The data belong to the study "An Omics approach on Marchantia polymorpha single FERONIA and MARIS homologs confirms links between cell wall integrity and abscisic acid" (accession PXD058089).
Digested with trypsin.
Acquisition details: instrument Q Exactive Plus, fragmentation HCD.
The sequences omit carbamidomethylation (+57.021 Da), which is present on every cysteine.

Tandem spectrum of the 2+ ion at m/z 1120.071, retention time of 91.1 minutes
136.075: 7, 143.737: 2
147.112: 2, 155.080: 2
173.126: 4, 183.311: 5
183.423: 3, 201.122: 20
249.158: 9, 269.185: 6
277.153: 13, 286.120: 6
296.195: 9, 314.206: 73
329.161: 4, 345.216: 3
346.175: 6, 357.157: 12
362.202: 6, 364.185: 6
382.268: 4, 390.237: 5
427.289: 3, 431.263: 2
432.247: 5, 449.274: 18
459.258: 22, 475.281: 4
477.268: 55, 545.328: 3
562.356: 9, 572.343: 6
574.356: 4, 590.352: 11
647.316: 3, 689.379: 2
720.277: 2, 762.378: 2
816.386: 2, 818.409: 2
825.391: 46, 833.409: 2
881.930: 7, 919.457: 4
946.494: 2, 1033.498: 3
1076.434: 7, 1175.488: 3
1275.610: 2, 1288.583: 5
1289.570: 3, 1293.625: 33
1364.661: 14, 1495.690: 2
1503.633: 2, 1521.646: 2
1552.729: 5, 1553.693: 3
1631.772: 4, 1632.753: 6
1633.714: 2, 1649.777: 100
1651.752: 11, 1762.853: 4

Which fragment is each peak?
147.112 = y1 +K; 362.202 = y3 +SQ; 475.281 = y4 +L; 574.356 = y5 +V; 689.379 = y6 +D; 1293.625 = y11; 647.316 = y11^2; 1364.661 = y12 +A; 1495.690 = y13 +M; 1552.729 = y14 +G; 1649.777 = y15 +P; 825.391 = y15^2; 1762.853 = y16 +I; 881.930 = y16^2; 201.122 = b2 +SL; 314.206 = b3 +L; 477.268 = b4 +Y; 590.352 = b5 +I; 946.494 = b9; 1275.610 = y11-H2O; 1631.772 = y15-H2O; 1632.753 = y15-NH3; 816.386 = y15-H2O^2; 296.195 = b3-H2O; 459.258 = b4-H2O; 572.343 = b5-H2O; 173.126 = a2; 449.274 = a4; 562.356 = a5; 155.080 = internal PG; 249.158 = internal LY-CO; 277.153 = internal LY; 286.120 = internal PGM; 357.157 = internal PGMA; 390.237 = internal LLY; 720.277 = internal PYNTED; 136.075 = immonium Y

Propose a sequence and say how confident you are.
#1 SLLYIPGMAPYNTEDVLSQK: very strong

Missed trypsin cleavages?
Missed sites: 0.

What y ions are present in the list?
y1, y3, y4, y5, y6, y11, y12, y13, y14, y15 and y16.

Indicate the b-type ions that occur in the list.
b2, b3, b4, b5 and b9.

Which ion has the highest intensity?
m/z 1649.777: y15, the last 15 residues (PGMAPYNTEDVLSQK), charge 1+.